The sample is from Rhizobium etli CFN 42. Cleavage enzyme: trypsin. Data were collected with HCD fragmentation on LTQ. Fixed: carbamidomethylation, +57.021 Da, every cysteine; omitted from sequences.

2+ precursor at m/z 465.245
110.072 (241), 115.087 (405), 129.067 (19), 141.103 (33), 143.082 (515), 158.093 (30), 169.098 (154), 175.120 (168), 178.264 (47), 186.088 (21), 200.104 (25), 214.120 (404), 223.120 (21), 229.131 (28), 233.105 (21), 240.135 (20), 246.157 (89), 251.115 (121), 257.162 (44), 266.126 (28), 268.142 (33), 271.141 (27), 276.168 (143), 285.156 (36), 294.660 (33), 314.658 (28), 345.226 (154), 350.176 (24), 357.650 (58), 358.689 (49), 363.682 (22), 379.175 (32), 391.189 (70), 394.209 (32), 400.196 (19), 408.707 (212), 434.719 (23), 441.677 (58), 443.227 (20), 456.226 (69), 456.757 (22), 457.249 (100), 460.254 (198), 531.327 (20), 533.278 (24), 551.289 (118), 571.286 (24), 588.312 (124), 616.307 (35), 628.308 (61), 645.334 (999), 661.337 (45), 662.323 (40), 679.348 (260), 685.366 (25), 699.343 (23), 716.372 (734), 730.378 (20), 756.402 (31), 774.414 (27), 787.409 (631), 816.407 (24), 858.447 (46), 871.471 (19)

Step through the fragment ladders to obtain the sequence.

Since the precursor at m/z 465.245 has charge 2+, its neutral mass is 928.475 Da.

y ions, from the C-terminus, starting at water plus a proton (19.018):
y1 175.120: +156.102 = R
y2 246.157: +71.037 = A
y3 345.226: +99.069 = V
y4 460.254: +115.028 = D
y5 588.312: +128.058 = Q
y6 645.334: +57.022 = G
y7 716.372: +71.038 = A
y8 787.409: +71.037 = A
y9 858.447: +71.038 = A
Between the last y ion and the whole peptide (MH+): 71.04 = A

The b ladder begins at 1.007 (a proton) and is read from the N-terminus:
b2 143.082: +142.075 = a mass that would fit A + A
b3 214.120: +71.038 = A
b4 285.156: +71.036 = A

The matched peptide is AAAAGQDVAR, calculated mass 928.473 Da.

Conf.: 99%
Interpreted peaks:
115.087,a2
129.067,AG internal
143.082,b2
158.093,y1-NH3
175.120,y1
186.088,GQ internal
200.104,AAG internal
214.120,b3
229.131,y2-NH3
246.157,y2
257.162,a4
271.141,AAAG internal
285.156,b4
294.660,y5++
314.658,y6-NH3++
345.226,y3
350.176,y7-NH3++
358.689,y7++
394.209,y8++
443.227,y4-NH3
460.254,y4
571.286,y5-NH3
588.312,y5
628.308,y6-NH3
645.334,y6
699.343,y7-NH3
716.372,y7
787.409,y8
858.447,y9